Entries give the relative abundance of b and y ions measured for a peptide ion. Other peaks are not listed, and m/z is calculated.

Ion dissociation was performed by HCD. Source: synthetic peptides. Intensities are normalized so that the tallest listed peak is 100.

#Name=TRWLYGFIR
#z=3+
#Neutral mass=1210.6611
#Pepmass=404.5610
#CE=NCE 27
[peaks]
175.119 = 11 y1
218.139 = 3 y3++
222.621 = 2 b3++
246.650 = 1 y4++
258.156 = 9 b2
279.163 = 1 b4++
288.203 = 17 y2
328.182 = 4 y5++
435.271 = 15 y3
444.235 = 17 b3
492.293 = 100 y4
555.814 = 2 y8++
557.319 = 68 b4
655.356 = 30 y5
720.383 = 5 b5
777.404 = 4 b6

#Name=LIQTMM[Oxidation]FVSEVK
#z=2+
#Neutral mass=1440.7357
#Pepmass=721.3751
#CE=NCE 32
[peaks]
147.113 = 63 y1
227.175 = 69 b2
246.181 = 62 y2
355.234 = 32 b3
375.224 = 13 y3
428.218 = 5 y7++
456.282 = 10 b4
462.256 = 100 y4
493.738 = 8 y8++
544.262 = 5 y9++
561.324 = 43 y5
664.833 = 3 y11++
708.393 = 59 y6
734.358 = 4 b6
855.428 = 45 y7
881.426 = 2 b7
986.469 = 42 y8
1087.516 = 79 y9
1215.575 = 51 y10
1328.659 = 6 y11

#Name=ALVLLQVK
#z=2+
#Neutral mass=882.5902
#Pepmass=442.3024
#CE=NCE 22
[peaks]
147.113 = 4 y1
185.128 = 64 b2
246.181 = 2 y2
284.197 = 21 b3
350.242 = 23 y6++
374.240 = 5 y3
397.281 = 4 b4
406.784 = 3 y7++
487.324 = 29 y4
510.365 = 2 b5
600.408 = 68 y5
699.476 = 100 y6

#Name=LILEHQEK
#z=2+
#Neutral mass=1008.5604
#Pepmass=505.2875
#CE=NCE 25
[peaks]
147.113 = 5 y1
227.175 = 39 b2
271.140 = 1 y4++
276.155 = 2 y2
335.661 = 1 y5++
340.259 = 4 b3
392.203 = 34 y6++
404.214 = 4 y3
448.745 = 18 y7++
469.302 = 2 b4
541.273 = 14 y4
606.361 = 2 b5
670.315 = 22 y5
734.420 = 1 b6
783.400 = 100 y6
863.462 = 4 b7
896.484 = 6 y7

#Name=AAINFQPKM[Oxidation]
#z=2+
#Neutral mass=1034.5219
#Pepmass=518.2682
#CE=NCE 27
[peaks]
143.081 = 17 b2
166.053 = 13 y1
256.166 = 15 b3
294.148 = 7 y2
333.668 = 1 y5++
370.208 = 8 b4
390.689 = 4 y6++
391.201 = 100 y3
447.231 = 22 y7++
482.750 = 3 y8++
517.277 = 8 b5
519.260 = 17 y4
645.336 = 6 b6
666.328 = 46 y5
742.388 = 1 b7
780.371 = 92 y6
870.483 = 1 b8
893.455 = 26 y7
964.492 = 4 y8

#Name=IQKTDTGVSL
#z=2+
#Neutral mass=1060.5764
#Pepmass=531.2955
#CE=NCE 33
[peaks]
132.102 = 32 y1
219.134 = 100 y2
242.150 = 16 b2
293.663 = 1 b5++
318.202 = 1 y3
344.187 = 1 b6++
370.245 = 2 b3
372.698 = 3 b7++
375.224 = 1 y4
422.232 = 2 b8++
465.748 = 3 b9++
471.293 = 3 b4
474.753 = 1 y9++
476.271 = 1 y5
586.320 = 5 b5
687.367 = 2 b6
692.346 = 1 y7
744.389 = 15 b7
820.441 = 19 y8
843.457 = 12 b8
930.489 = 5 b9
948.500 = 6 y9

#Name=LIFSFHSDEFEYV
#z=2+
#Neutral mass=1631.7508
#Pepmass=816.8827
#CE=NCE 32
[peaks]
118.086 = 20 y1
227.175 = 38 b2
281.150 = 100 y2
745.403 = 18 b6
832.435 = 10 b7
947.462 = 19 b8
1076.505 = 48 b9
1223.573 = 38 b10
1352.616 = 82 b11
1406.590 = 7 y11

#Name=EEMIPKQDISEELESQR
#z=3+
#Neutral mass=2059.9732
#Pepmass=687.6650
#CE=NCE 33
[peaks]
175.119 = 100 y1
259.092 = 88 b2
390.133 = 32 b3
390.210 = 56 y3
519.252 = 80 y4
632.336 = 63 y5
667.315 = 17 y11++
731.363 = 27 y12++
761.379 = 71 y6
779.889 = 63 y13++
890.421 = 51 y7
971.450 = 26 b8
977.453 = 94 y8
1090.537 = 19 y9
1205.564 = 20 y10
1333.623 = 18 y11

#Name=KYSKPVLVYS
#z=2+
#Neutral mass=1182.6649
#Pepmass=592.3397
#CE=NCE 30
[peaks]
106.050 = 3 y1
269.113 = 100 y2
292.166 = 12 b2
352.211 = 2 b6++
368.182 = 4 y3
379.198 = 10 b3
408.753 = 11 b7++
458.287 = 22 b8++
507.293 = 35 b4
539.818 = 12 b9++
604.345 = 2 b5
677.387 = 10 y6
703.414 = 19 b6
805.482 = 2 y7
816.498 = 30 b7
892.514 = 10 y8
915.566 = 73 b8
1055.577 = 10 y9
1078.630 = 5 b9

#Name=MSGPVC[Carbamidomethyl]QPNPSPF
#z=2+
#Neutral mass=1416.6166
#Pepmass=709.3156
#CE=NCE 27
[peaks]
219.080 = 1 b2
263.139 = 100 y2
350.171 = 2 y3
447.224 = 9 y4
472.222 = 7 b5
632.253 = 4 b6
658.320 = 11 y6
760.312 = 14 b7
786.378 = 4 y7
857.364 = 1 b8
946.409 = 1 y8
971.407 = 15 b9
1068.460 = 1 b10
1155.492 = 23 b11

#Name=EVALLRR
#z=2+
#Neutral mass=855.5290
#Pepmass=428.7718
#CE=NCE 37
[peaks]
175.119 = 100 y1
229.118 = 30 b2
279.198 = 10 y4++
300.155 = 17 b3
314.716 = 25 y5++
331.220 = 5 y2
364.250 = 43 y6++
413.239 = 4 b4
444.304 = 11 y3
526.324 = 1 b5
557.388 = 11 y4
628.425 = 30 y5
682.425 = 12 b6
727.494 = 2 y6

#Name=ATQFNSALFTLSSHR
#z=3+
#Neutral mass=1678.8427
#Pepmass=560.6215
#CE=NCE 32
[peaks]
173.092 = 25 b2
175.119 = 19 y1
243.625 = 2 y4++
300.167 = 7 y5++
301.151 = 5 b3
312.178 = 8 y2
350.690 = 6 y6++
399.210 = 20 y3
424.225 = 12 y7++
448.219 = 3 b4
480.767 = 10 y8++
486.242 = 87 y4
559.801 = 14 y10++
599.326 = 61 y5
616.823 = 18 y11++
649.294 = 2 b6
690.357 = 25 y12++
700.374 = 91 y6
720.331 = 3 b7
754.386 = 7 y13++
833.415 = 3 b8
847.442 = 100 y7
960.526 = 44 y8
1031.563 = 19 y9
1118.595 = 21 y10
1232.638 = 12 y11
1379.707 = 2 y12

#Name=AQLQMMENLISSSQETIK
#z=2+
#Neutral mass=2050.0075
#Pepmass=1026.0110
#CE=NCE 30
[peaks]
147.113 = 7 y1
200.103 = 85 b2
313.187 = 31 b3
361.245 = 11 y3
441.246 = 18 b4
490.287 = 8 y4
572.286 = 21 b5
705.378 = 28 y6
792.410 = 32 y7
879.442 = 100 y8
992.526 = 69 y9
1059.496 = 9 b9
1105.610 = 26 y10
1219.653 = 35 y11
1348.695 = 41 y12
1479.736 = 34 y13
1610.776 = 29 y14

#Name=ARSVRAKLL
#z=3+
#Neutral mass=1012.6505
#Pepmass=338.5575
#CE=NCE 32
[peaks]
132.102 = 25 y1
228.146 = 7 b2
245.186 = 2 y2
285.677 = 24 b5++
315.178 = 5 b3
321.196 = 6 b6++
385.243 = 100 b7++
393.763 = 2 y7++
414.246 = 7 b4
441.785 = 6 b8++
570.347 = 3 b5
641.384 = 6 b6
769.479 = 2 b7